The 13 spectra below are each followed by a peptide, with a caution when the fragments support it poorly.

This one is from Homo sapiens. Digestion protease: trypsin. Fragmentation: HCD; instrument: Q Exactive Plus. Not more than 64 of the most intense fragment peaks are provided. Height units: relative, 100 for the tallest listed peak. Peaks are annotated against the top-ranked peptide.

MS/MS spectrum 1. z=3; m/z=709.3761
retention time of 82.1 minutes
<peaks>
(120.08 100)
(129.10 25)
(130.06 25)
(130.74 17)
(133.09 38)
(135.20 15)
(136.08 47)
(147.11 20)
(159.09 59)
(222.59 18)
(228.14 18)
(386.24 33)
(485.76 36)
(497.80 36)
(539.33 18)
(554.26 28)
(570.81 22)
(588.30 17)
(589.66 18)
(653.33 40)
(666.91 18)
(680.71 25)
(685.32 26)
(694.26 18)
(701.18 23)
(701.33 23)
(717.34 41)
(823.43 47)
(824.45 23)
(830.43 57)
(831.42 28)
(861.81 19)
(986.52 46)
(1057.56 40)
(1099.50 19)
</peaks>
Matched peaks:
- 120.08: immonium F
- 129.10: y1-H2O
- 147.11: y1
- 228.14: y5-H2O++
- 386.24: y4
- 554.26: b6
- 588.30: y6
- 653.33: b7
- 717.34: y7
- 823.43: b9
- 830.43: y8
- 986.52: y10
- 1057.56: y11
Best candidate: (+26.02)-LAGGNDVGIFVAGVLEDSPAAK [speculative]

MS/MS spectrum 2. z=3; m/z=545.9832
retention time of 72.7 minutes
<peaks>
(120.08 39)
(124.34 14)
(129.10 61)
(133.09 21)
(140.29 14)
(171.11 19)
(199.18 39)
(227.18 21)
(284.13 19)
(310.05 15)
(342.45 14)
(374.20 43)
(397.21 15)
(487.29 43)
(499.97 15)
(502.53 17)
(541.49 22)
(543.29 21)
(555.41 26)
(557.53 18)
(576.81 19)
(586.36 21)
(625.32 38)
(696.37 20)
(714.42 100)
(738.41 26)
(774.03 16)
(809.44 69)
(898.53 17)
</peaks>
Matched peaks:
- 129.10: y1-H2O
- 171.11: int GL
- 199.18: a2
- 227.18: b2
- 284.13: int PEG
- 374.20: y4
- 397.21: int PEGL
- 487.29: y5
- 586.36: y6
- 625.32: b6
- 714.42: y8
- 738.41: b7
- 809.44: b8
- 898.53: y10
Best candidate: ILDPEGLALGAVIAS(-18.01)SK [tentative]; else ILDPEGLALGAVIASS(-18.01)K [tentative]
Protein: pre-rRNA 2'-O-ribose RNA methyltransferase FTSJ3 (FTSJ3, Q8IY81)
Organism: Homo sapiens

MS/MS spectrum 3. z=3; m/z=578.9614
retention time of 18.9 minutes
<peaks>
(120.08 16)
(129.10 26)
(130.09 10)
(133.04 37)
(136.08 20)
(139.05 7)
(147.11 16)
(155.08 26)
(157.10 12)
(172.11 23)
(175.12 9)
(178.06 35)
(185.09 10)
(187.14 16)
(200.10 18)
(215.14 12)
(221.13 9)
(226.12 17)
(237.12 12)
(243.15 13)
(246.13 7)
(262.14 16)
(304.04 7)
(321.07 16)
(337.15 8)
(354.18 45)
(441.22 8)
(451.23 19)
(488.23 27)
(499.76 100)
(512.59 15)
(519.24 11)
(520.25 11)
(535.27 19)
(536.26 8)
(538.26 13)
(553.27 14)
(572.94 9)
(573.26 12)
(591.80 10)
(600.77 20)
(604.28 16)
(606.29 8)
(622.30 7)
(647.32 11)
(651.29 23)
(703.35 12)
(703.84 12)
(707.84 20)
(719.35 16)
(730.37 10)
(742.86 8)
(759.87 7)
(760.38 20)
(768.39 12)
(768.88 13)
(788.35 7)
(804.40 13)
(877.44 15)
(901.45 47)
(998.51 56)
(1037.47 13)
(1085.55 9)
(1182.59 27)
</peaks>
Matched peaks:
- 136.08: immonium Y
- 155.08: int PG
- 157.10: int PS-CO
- 172.11: a2
- 175.12: y1
- 185.09: int PS
- 200.10: b2
- 226.12: int QP
- 337.15: b4-NH3
- 354.18: b4
- 441.22: y3
- 451.23: y7++
- 499.76: y8++
- 512.59: y14+++
- 535.27: b6-H2O
- 538.26: int PGAQPS
- 553.27: b6
- 591.80: y10++
- 604.28: y4
- 647.32: y11-NH3++
- 703.35: y5
- 707.84: b14-NH3++
- 719.35: b8-H2O
- 759.87: y14-NH3++
- 768.39: y14++
- 768.88: y14++ isotope
- 804.40: y6
- 901.45: y7
- 998.51: y8
- 1085.55: y9
- 1182.59: y10
Best candidate: QAPGAQPSPPTVYHER [good]
Protein: Josephin-2 (JOSD2, Q8TAC2)
Organism: Homo sapiens

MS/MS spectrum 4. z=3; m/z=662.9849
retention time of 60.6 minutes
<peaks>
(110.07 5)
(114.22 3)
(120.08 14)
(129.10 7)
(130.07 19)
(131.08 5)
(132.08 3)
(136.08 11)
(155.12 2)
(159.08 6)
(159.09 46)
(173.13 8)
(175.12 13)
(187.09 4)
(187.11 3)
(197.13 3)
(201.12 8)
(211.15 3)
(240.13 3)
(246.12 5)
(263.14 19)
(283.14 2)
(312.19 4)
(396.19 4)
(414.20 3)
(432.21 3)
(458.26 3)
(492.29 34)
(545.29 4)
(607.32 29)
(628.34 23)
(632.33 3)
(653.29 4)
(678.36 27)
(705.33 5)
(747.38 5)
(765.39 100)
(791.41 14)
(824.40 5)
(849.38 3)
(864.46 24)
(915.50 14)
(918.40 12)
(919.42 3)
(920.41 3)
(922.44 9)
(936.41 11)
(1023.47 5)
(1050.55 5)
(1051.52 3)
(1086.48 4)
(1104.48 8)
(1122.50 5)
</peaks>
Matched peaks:
- 120.08: immonium F
- 131.08: int SA-CO
- 159.08: int SA
- 159.09: immonium W
- 173.13: a2
- 175.12: y1
- 187.11: int VS
- 201.12: b2
- 240.13: b3-H2O
- 414.20: b5-H2O
- 432.21: b5
- 492.29: y4
- 545.29: b6
- 607.32: y5
- 678.36: y6
- 705.33: b7
- 747.38: y7-H2O
- 765.39: y7
- 849.38: b9
- 864.46: y8
- 918.40: b10-H2O
- 936.41: b10
- 1050.55: y9
- 1104.48: b11-H2O
- 1122.50: b11
Best candidate: LSGSSLC(+57.02)SGSWVSADGFLR isolated at M+1 [firm]
Protein: Pre-mRNA-processing factor 40 homolog A (PRPF40A, O75400)
Organism: Homo sapiens

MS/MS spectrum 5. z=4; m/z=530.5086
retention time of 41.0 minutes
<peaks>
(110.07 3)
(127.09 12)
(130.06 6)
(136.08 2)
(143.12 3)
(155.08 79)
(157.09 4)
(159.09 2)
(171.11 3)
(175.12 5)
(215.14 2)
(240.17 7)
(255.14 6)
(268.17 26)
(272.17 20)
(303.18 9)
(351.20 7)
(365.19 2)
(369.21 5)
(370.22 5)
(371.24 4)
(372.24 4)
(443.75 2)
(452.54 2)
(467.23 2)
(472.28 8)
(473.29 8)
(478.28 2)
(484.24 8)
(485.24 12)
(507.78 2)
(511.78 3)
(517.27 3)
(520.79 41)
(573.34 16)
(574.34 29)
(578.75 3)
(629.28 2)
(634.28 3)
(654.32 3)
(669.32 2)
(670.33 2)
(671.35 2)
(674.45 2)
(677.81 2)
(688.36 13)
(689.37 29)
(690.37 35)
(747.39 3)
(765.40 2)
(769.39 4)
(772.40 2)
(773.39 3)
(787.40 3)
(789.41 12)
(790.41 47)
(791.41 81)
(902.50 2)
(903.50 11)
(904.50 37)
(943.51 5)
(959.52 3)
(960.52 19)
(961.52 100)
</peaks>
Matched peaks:
- 110.07: immonium H
- 159.09: immonium W
- 175.12: y1
- 303.18: y2
- 365.19: b3
- 478.28: b4
- 517.27: y4
- 578.75: y10++
- 629.28: y11++
- 654.32: y5
- 677.81: y12++
- 747.39: b6-H2O
- 765.40: b6
Best candidate: NIHLWTPTDGGSWHVDQR [good]
Protein: Glutamate-rich WD repeat-containing protein 1 (GRWD1, Q9BQ67)
Organism: Homo sapiens

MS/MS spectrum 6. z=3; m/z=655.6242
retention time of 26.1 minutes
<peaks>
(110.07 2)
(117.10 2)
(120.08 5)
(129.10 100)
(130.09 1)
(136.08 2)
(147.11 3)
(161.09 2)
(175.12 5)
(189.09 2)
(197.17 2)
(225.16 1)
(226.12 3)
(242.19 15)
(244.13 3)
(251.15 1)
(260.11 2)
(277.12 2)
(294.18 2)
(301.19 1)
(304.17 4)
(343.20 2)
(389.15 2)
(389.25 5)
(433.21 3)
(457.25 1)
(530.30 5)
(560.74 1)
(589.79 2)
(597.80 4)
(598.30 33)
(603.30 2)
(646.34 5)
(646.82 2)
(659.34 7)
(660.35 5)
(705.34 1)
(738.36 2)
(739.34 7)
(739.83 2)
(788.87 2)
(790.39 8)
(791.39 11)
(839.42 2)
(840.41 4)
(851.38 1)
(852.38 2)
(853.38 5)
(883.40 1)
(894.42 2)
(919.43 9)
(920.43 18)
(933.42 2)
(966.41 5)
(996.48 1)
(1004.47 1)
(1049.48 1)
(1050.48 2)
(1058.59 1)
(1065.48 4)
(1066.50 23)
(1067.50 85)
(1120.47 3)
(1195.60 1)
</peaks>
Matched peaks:
- 110.07: immonium H
- 136.08: immonium Y
- 175.12: y1
- 260.11: b2
- 389.15: b3
- 433.21: y7-H2O++
- 739.34: y12++
- 788.87: y13++
- 853.38: y14++
- 883.40: y7
- 996.48: y8
Best candidate: VC(+57.02)EVC(+57.02)SAYLGLH(+57.02)DNDR [speculative]; else VC(+57.02)EVC(+57.02)SAYLGLHDND(+57.02)R [speculative]; else VC(+57.02)EVC(+57.02)SAYLGLHD(+57.02)NDR [speculative]

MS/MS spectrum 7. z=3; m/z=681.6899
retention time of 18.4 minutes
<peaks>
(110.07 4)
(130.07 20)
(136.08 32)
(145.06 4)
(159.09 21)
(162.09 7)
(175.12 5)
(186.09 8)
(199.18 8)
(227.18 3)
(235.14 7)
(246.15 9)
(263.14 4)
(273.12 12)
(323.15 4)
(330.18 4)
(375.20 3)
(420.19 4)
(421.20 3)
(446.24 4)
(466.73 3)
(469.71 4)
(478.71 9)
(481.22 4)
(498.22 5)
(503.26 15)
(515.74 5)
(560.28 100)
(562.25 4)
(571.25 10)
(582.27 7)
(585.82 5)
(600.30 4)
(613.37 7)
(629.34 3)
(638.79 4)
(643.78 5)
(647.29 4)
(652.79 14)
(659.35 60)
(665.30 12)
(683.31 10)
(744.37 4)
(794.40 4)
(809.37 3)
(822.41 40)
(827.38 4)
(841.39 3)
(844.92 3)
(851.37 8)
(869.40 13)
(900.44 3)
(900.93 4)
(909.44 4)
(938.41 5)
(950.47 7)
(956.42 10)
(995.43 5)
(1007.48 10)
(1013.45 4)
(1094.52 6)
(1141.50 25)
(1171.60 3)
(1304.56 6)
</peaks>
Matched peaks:
- 199.18: a2
- 227.18: b2
- 585.82: y10++
- 613.37: y5
- 629.34: y11++
- 794.40: y14++
- 844.92: y15++
- 900.44: y16-NH3++
Best candidate: LLQTTNN(+0.98)SPMNSKPQQIK [tentative]; else LLQTTN(+0.98)NSPMNSKPQQIK [speculative]

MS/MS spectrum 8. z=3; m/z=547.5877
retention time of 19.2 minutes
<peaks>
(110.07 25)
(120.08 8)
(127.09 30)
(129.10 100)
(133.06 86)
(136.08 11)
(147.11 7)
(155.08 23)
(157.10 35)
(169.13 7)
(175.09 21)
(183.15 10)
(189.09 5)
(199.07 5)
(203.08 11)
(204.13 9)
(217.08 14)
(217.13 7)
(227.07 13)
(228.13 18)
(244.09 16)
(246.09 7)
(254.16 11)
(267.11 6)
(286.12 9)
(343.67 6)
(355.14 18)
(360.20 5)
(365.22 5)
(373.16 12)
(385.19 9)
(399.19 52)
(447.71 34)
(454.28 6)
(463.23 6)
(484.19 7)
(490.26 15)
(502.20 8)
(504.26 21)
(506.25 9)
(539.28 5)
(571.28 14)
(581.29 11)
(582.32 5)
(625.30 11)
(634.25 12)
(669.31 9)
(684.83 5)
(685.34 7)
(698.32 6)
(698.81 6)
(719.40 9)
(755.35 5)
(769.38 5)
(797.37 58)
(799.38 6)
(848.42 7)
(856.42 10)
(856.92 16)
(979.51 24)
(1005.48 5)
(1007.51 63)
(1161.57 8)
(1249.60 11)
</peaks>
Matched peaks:
- 110.07: immonium H
- 127.09: int PG-CO
- 133.06: y1
- 136.08: immonium Y
- 155.08: int PG
- 189.09: int SE-CO
- 199.07: int SE-H2O
- 217.08: int SE
- 244.09: y2-H2O
- 254.16: b2
- 286.12: int PGM
- 365.22: int PLPG
- 373.16: int PGMS
- 399.19: b6++
- 447.71: b7++
- 502.20: int PGMSE
- 504.26: b8++
- 506.25: b4
- 581.29: b10++
- 634.25: y6
- 669.31: b5
- 769.38: a6
- 797.37: b6
- 979.51: a8
- 1007.51: b8
Best candidate: RPHDYQPLPGMSEN [firm]
Protein: Splicing factor U2AF 65 kDa subunit (U2AF2, P26368)
Organism: Homo sapiens

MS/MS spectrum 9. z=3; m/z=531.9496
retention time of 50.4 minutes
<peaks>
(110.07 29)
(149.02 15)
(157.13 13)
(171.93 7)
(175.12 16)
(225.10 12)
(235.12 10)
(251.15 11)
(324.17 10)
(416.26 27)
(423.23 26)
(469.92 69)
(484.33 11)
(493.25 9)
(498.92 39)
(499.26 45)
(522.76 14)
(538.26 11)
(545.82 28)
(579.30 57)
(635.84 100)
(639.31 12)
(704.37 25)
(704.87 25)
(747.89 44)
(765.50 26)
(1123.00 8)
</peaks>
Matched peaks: nothing assigned
Best candidate: unidentified

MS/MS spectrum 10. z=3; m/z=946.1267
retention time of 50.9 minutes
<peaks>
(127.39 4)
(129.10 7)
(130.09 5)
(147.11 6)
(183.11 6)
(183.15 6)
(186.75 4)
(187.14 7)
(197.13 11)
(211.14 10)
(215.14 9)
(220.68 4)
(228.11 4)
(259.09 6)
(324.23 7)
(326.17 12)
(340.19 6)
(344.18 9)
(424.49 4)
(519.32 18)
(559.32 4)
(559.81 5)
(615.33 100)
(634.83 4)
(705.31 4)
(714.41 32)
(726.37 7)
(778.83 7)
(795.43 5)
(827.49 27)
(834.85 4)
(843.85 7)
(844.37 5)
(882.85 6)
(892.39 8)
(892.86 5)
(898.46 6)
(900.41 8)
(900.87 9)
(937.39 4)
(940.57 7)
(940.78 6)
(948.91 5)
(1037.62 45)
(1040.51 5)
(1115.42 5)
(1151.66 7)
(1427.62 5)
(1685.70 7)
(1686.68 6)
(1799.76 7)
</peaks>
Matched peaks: nothing assigned
Best candidate: not identified

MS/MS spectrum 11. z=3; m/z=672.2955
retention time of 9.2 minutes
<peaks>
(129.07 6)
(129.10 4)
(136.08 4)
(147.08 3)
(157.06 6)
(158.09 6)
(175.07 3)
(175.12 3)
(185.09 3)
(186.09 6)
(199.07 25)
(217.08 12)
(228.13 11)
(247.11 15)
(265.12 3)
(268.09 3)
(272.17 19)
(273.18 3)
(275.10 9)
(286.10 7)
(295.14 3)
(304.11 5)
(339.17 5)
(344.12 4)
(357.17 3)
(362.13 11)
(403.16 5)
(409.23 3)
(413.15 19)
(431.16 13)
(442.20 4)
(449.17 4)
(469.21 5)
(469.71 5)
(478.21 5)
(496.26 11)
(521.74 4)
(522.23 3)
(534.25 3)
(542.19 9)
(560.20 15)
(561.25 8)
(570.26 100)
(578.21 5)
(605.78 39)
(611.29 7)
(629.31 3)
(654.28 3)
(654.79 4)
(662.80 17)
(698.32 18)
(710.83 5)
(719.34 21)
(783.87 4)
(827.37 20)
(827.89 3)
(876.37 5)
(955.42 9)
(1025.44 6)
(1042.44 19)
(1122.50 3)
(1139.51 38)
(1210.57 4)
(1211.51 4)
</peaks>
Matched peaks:
- 136.08: immonium Y
- 147.08: int SS-CO
- 157.06: int SS-H2O
- 158.09: y1-NH3
- 175.07: int SS
- 175.12: y1
- 185.09: int PS
- 186.09: int NA
- 199.07: int SE-H2O
- 217.08: int SE
- 228.13: int LN
- 247.11: a2
- 272.17: y2
- 275.10: b2
- 286.10: int SSE-H2O
- 304.11: int SSE
- 339.17: int ELN-H2O
- 344.12: b3-H2O
- 357.17: int ELN
- 362.13: b3
- 409.23: y3
- 431.16: b4-H2O
- 442.20: int PSQE
- 449.17: b4
- 469.21: y8-H2O++
- 469.71: y8-NH3++
- 478.21: y8++
- 496.26: y4
- 521.74: y9++
- 560.20: b5-H2O
- 561.25: y10-H2O++
- 570.26: y10++
- 578.21: b5
- 605.78: y11++
- 611.29: y5
- 654.28: y12-NH3++
- 662.80: y12++
- 698.32: y6
- 710.83: y13-NH3++
- 719.34: y13++
- 783.87: y14++
- 827.37: y7
- 876.37: b8
- 955.42: y8
- 1025.44: y9-NH3
- 1042.44: y9
- 1139.51: y10
Best candidate: (-18.01)-EYSSELNAPSQESDSHPR [fair]

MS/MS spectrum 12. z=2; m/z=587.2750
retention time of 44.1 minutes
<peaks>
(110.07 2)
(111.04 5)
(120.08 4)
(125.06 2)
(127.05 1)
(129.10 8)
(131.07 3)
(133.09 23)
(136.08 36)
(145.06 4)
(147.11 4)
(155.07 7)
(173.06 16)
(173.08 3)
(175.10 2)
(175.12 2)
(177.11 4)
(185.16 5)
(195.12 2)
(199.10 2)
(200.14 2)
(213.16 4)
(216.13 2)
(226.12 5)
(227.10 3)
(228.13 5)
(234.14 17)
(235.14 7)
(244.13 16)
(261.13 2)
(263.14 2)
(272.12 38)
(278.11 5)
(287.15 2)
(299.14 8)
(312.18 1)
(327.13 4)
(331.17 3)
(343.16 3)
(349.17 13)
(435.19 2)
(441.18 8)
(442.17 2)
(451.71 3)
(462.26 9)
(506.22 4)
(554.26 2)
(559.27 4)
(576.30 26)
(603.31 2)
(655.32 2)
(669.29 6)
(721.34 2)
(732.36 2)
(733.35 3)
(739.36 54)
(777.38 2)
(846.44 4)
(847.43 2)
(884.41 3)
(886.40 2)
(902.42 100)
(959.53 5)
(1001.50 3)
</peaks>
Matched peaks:
- 129.10: y1-H2O
- 136.08: immonium Y
- 145.06: a2
- 147.11: y1
- 173.06: b2
- 200.14: int NL-CO
- 216.13: y2-H2O
- 228.13: int NL
- 234.14: y2
- 235.14: int VY-CO
- 244.13: a3
- 263.14: int VY
- 272.12: b3
- 278.11: int YN
- 299.14: int YY-CO
- 327.13: int YY
- 343.16: int NLD
- 349.17: y3
- 435.19: b4
- 441.18: int YYN
- 462.26: y4
- 506.22: int YNLD
- 554.26: int YYNL
- 559.27: y5-NH3
- 576.30: y5
- 739.36: y6
- 884.41: y7-H2O
- 902.42: y7
- 1001.50: y8
Best candidate: DGVYYNLDSK [firm]
Protein: Josephin-2 (JOSD2, Q8TAC2)
Organism: Homo sapiens

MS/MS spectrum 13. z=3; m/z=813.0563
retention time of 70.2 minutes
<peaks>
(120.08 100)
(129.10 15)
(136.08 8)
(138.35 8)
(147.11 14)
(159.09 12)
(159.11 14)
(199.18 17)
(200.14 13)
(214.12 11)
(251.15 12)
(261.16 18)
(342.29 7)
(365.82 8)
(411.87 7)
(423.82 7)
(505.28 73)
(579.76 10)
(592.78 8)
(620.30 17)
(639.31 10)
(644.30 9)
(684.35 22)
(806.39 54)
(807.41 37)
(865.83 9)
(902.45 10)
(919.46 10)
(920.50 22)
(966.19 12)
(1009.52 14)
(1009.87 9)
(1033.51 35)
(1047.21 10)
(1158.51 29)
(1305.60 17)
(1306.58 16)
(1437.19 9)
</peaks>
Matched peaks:
- 120.08: immonium F
- 129.10: y1-H2O
- 147.11: y1
- 159.09: immonium W
- 214.12: int VN
- 251.15: b2
- 261.16: y2
- 505.28: y4
- 579.76: b12++
- 620.30: y5
- 644.30: b13-H2O++
- 684.35: b6
- 806.39: y6
- 902.45: y7-NH3
- 919.46: y7
- 1033.51: y8
- 1158.51: b12
- 1305.60: b13
Best candidate: IHNTFATGGSDGFVNIWDPFNK [firm]
Protein: Mitotic checkpoint protein BUB3 (BUB3, O43684)
Organism: Homo sapiens